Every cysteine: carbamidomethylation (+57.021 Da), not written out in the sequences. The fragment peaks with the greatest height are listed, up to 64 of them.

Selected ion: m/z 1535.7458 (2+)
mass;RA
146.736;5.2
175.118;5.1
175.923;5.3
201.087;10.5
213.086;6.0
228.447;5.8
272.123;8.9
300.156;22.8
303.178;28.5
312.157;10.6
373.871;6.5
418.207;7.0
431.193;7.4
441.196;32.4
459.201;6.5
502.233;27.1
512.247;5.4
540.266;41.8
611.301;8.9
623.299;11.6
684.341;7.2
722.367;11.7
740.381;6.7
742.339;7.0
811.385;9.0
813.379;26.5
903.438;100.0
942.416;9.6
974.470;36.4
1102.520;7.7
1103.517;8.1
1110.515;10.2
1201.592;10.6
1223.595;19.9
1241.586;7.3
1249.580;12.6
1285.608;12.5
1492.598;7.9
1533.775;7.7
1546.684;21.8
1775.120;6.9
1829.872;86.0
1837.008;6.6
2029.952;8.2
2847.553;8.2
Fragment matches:
175.118 → y1+ +R
303.178 → y3+ +GA
418.207 → y4+ +D
903.438 → y9+
974.470 → y10+ +A
1102.520 → y11+ +Q
1201.592 → y12+ +V
1829.872 → y18+
2029.952 → y20+ +SL
201.087 → b2+ +AE
300.156 → b3+ +V
431.193 → b4+ +M
502.233 → b5+ +A
813.379 → b8+ +PDV
942.416 → b9+ +E
1241.586 → b12+ +VSL
1110.515 → b11-H2O+
1223.595 → b12-H2O+
213.086 → int. PD
312.157 → int. PDV
441.196 → int. PDVE
540.266 → int. PDVEV
1103.517 → y11+ iso1
ID: AEVMAPDVEVSLPSVETDVQAPGSMLDGAR
Confidence in the match: firm
Mods: none
Error: +4.4 ppm
Protein match: Protein AHNAK2 (AHNAK2, Q8IVF2)
Location: 4580-4609
Precursor neutral mass: 3069.477 Da
Residues whose order the peaks leave open: A1-E2, P6-V8, S11-L12, P13-D18, P22-L26, G28-A29

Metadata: The sample was prepared from Homo sapiens. Sample conditions: material: cell line; strain: SKOV3IP1. For digestion, trypsin was used. The fragments were produced by HCD.